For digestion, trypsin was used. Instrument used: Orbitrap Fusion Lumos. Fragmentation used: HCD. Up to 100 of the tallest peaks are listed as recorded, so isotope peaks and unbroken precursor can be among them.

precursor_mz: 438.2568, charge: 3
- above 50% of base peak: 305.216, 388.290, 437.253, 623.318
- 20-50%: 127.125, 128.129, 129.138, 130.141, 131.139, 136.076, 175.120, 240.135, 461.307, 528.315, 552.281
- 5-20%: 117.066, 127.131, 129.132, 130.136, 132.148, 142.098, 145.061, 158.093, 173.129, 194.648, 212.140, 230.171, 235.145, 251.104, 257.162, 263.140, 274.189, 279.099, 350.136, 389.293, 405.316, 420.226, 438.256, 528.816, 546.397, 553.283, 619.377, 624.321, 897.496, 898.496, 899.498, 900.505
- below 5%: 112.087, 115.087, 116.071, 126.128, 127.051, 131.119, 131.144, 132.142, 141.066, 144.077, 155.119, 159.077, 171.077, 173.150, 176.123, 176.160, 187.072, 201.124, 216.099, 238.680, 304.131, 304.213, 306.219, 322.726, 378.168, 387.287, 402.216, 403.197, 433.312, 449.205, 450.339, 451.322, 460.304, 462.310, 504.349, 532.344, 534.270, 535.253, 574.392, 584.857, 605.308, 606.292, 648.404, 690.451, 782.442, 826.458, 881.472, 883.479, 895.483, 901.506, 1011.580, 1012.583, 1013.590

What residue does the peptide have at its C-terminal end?
Arginine (R)

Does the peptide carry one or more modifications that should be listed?
Yes, it is modified: a TMTpro tag on K4.

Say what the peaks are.
| m/z | ion |
|---|---|
| 175.12 | y1 +R |
| 274.19 | y2 +V |
| 552.28 | y4 +DY |
| 623.32 | y5 +A |
| 528.32 | y6++ +K[+304.2071] |
| 584.86 | y7++ +L |
| 145.06 | b2 +GS |
| 690.45 | b4 +LK[+304.2071] |
| 158.09 | y1-NH3 |
| 257.16 | y2-NH3 |
| 420.23 | y3-NH3 |
| 534.27 | y4-H2O |
| 535.25 | y4-NH3 |
| 605.31 | y5-H2O |
| 606.29 | y5-NH3 |
| 240.14 | b3-H2O |
| 117.07 | a2 |
| 438.26 | prec+++ |
| 159.08 | int AD-CO |
| 173.13 | int SL-CO |
| 187.07 | int AD |
| 201.12 | int SL |
| 235.15 | int YV-CO |
| 251.10 | int DY-CO |
| 263.14 | int YV |
| 279.10 | int DY |
| 350.14 | int ADY |
| 378.17 | int DYV |
| 449.21 | int ADYV |
| 504.35 | int K[+304.2071]A |
| 546.40 | int LK[+304.2071] |
| 619.38 | int K[+304.2071]AD |
| 782.44 | int K[+304.2071]ADY |
| 112.09 | imm. R-NH3 |
| 136.08 | imm. Y |
| 305.22 | intact tag |
| 126.13 | tag reporter |
| 127.13 | tag reporter |
| 127.13 | tag reporter |
| 128.13 | tag reporter |
| 129.13 | tag reporter |
| 129.14 | tag reporter |
| 130.14 | tag reporter |
| 130.14 | tag reporter |
| 131.14 | tag reporter |
| 131.14 | tag reporter |
| 132.14 | tag reporter |
| 132.15 | tag reporter |
| 176.12 | y1 13C |
| 306.22 | intact tag 13C |
| 528.82 | y6++ 13C |
| 553.28 | y4 13C |
| 624.32 | y5 13C |

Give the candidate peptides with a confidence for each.
GSLK[+304.2071]ADYVR 99%